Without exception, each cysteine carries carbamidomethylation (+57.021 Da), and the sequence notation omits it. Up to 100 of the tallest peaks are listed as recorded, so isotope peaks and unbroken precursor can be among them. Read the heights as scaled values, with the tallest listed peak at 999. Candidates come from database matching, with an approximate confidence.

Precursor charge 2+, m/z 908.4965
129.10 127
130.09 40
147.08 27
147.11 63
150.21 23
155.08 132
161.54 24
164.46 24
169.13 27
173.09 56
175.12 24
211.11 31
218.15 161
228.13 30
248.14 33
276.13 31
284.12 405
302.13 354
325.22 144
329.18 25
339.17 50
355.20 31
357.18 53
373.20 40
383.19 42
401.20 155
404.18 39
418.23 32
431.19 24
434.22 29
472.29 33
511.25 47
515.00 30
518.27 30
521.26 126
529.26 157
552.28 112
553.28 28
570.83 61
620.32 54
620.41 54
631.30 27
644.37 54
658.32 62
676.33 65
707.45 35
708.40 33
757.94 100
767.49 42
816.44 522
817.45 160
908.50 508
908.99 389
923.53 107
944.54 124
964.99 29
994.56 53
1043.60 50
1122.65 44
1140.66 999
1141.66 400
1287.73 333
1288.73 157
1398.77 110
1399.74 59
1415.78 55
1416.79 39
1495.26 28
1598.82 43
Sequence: ATEVQFPVKPVVSSEAK (confidence 99%)
Mods: none
Elemental formula: C82H134N20O26
Species: Mus musculus
Residues whose order the peaks leave open: A1-T2, P10-V11, S14-E15
Labelled peaks:
| m/z | ion |
|---|---|
| 129.10 | y1-H2O |
| 130.09 | y1-NH3 |
| 147.11 | y1 |
| 155.08 | b2-H2O |
| 173.09 | b2 |
| 218.15 | y2 |
| 228.13 | internal VQ |
| 248.14 | internal QF-CO |
| 276.13 | internal QF |
| 284.12 | b3-H2O |
| 302.13 | b3 |
| 325.22 | internal PVK |
| 329.18 | y3-H2O |
| 339.17 | internal EVQ-H2O |
| 357.18 | internal EVQ |
| 373.20 | a4 |
| 383.19 | b4-H2O |
| 401.20 | b4 |
| 434.22 | y4 |
| 472.29 | internal FPVK |
| 511.25 | b5-H2O |
| 521.26 | y5 |
| 529.26 | b5 |
| 570.83 | y11++ |
| 620.32 | y6 |
| 620.41 | internal PVKPVV |
| 644.37 | y12++ |
| 658.32 | b6-H2O |
| 676.33 | b6 |
| 708.40 | y13++ |
| 757.94 | y14++ |
| 816.44 | y8 |
| 817.45 | y8 iso1 |
| 908.50 | prec++ |
| 908.99 | prec++ iso1 |
| 944.54 | y9 |
| 1043.60 | y10 |
| 1122.65 | y11-H2O |
| 1140.66 | y11 |
| 1141.66 | y11 iso1 |
| 1287.73 | y12 |
| 1288.73 | y12 iso1 |
| 1398.77 | y13-NH3 |
| 1415.78 | y13 |
| 1416.79 | y13 iso1 |
| 1598.82 | b15 |

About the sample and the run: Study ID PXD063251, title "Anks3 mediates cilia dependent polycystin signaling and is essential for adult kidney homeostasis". Sample origin: Mus musculus. Conditions of this sample: strain: Pkd1 flox/flox; Pax8rtTA; TetOCre; material: primary kidney cell culture; extract: anti-Anks3 immunoprecipitate, 75 kDa gel band. The peptides result from digestion with trypsin. Instrument: Q Exactive Plus.